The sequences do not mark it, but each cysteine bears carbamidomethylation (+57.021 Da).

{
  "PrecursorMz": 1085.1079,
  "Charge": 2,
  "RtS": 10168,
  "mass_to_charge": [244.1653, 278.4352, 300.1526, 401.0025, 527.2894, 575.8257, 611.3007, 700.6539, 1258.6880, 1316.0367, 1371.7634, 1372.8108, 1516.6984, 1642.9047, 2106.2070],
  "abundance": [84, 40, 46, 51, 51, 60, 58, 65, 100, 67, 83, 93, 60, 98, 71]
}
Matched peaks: y2+ +PK = 244.1653, y12+ = 1258.6880, y13+ +L = 1371.7634, y16+ +ASL = 1642.9047, b3+ +LDA = 300.1526, b6+ +AGV = 527.2894
Best hit: LDAAGVASLLTTAEAVVTEIPK 0.60

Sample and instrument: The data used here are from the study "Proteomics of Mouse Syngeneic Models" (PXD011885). The biological source of the sample is Mus musculus. Ten commonly used mouse syngeneic tumor models were characterised by proteomics, alongside genomics and transcriptomics, to compare them with human tumors for immuno-oncology model selection. Cells grown in vitro and tumors grown in immunocompetent strain-matched mice were split into membrane-enriched and soluble fractions. These runs are membrane fractions, one per model. Recorded for this sample: strain: EMT6; tumor type: breast cancer; extract: membrane-enriched fraction. The peptides come from proteins digested with trypsin. The mass spectrometer used was Q Exactive, with HCD as the fragmentation method.